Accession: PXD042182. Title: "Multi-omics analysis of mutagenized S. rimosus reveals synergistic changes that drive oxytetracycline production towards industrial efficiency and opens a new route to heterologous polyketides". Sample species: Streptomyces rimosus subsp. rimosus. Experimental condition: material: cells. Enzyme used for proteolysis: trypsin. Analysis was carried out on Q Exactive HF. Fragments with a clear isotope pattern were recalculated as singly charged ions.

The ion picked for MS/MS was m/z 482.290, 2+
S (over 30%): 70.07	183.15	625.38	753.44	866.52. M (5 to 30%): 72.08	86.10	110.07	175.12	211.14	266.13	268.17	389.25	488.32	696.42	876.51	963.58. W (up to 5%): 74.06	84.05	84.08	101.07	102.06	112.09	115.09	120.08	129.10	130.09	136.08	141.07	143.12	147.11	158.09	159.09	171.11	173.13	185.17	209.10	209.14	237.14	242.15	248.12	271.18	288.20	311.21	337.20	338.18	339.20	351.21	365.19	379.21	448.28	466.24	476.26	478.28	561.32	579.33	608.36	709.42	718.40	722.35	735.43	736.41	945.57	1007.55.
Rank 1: PIGAHVTLR
Chance of being right: 0.99
Modifications: none
Matched intensity: 91%
Bond coverage: 8 of 8
Observed mass: 962.565 Da
Residues whose order the peaks leave open: none
Assignments: 753.44 (y_7), 70.07 (imm P), 183.15 (a_2), 866.52 (y_8), 625.38 (y_5), 86.10 (imm L/I), 963.58 (prec), 175.12 (y_1), 488.32 (y_4), 110.07 (imm H), 268.17 (b_3), 211.14 (b_2), 696.42 (y_6), 389.25 (y_3), 266.13 (internal-GAH), 72.08 (imm V), 365.19 (internal-GAHV), 143.12 (internal-IG-CO), 339.20 (b_4), 736.41 (y_7-NH3), 171.11 (internal-IG), 311.21 (a_4), 237.14 (internal-HV), 476.26 (b_5), 209.10 (internal-AH), 288.20 (y_2), 112.09 (imm R-NH3), 74.06 (imm T), 379.21 (internal-IGAH), 209.14 (internal-HV-CO), 158.09 (y_1-NH3), 271.18 (y_2-NH3), 242.15 (internal-IGA), 338.18 (internal-HVT), 608.36 (y_5-NH3), 735.43 (y_7-H2O)